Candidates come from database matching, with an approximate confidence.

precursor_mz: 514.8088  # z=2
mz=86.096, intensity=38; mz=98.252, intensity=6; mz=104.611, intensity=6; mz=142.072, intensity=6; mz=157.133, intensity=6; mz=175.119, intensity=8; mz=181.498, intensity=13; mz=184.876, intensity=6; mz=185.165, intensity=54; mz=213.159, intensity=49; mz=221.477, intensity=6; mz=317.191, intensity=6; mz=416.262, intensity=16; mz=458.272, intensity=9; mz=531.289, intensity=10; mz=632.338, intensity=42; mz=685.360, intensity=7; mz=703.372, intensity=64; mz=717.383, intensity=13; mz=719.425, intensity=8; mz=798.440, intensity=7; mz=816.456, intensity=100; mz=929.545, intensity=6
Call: VLLATDVAAR (more likely than not, 80%); or VLIATDVAAR (less likely, 15%)
Neutral mass: 1027.603 Da
Peak labels (top candidate): y1 = 175.119, y3 = 317.191, y4 = 416.262, y5 = 531.289, y6 = 632.338, y7 = 703.372, y8 = 816.456, y9 = 929.545, b2 = 213.159, y7-18 = 685.360, y8-18 = 798.440, a2 = 185.165, imm. L/I = 86.096

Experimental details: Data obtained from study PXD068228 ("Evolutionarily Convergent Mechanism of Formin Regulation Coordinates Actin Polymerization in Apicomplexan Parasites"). The sample material stems from Toxoplasma gondii ME49. Sample conditions: strain: ME49; extract: in-gel tryptic digest. The enzyme used for digestion was trypsin. Data were collected on Orbitrap Eclipse.